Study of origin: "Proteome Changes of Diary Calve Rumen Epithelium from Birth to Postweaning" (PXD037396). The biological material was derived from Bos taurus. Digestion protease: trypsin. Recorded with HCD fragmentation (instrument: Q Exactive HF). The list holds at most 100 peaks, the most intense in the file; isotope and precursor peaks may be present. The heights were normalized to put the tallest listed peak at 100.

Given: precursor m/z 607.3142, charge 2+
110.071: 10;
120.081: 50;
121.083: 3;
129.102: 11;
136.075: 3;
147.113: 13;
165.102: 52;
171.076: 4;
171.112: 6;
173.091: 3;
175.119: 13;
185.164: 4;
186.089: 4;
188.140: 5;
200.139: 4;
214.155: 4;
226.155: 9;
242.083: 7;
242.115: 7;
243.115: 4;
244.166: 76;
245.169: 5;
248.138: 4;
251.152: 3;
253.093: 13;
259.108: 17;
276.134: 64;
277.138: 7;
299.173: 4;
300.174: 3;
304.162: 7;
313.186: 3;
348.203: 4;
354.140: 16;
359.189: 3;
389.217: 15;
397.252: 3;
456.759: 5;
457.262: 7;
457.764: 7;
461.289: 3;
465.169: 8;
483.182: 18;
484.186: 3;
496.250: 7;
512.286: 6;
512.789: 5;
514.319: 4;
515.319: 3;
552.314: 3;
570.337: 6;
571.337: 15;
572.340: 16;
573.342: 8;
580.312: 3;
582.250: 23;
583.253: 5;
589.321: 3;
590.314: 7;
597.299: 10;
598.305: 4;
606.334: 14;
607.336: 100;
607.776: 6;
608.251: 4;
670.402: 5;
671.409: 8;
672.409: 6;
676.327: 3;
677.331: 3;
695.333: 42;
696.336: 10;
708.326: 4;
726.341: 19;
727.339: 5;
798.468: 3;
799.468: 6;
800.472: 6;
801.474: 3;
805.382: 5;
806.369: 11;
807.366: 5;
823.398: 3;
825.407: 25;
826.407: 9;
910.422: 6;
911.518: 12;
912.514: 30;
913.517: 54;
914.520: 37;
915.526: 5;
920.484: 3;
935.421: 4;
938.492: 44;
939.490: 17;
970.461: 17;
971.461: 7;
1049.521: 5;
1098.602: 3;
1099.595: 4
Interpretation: FQLVETHDPK (99%)
Chemical formula: C55H84N14O17
Calculated mass: 1212.6139 Da
Explained intensity: 43%
Bonds covered: 8 of 9
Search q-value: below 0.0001
From protein: Alpha-2-macroglobulin like 1 (A2ML1, F1MB32)
Order taken from the database: F1-Q2
Peak identities:
imm(H)	110.071
imm(F)	120.081
imm(F) 13C	121.083
y1-H2O	129.102
y1	147.113
y2-H2O	226.155
y2	244.166
y2 13C	245.169
a2	248.138
int. HD	253.093
b2-NH3	259.108
b2	276.134
b2 13C	277.138
int. THD	354.140
y3	359.189
b3	389.217
int. ETHD	483.182
int. ETHD 13C	484.186
y4	496.250
y5	597.299
y5 13C	598.305
y6-H2O	708.326
y6	726.341
y6 13C	727.339
y7	825.407
y7 13C	826.407
y8-H2O	920.484
y8	938.492
y8 13C	939.490
b8	970.461
b8 13C	971.461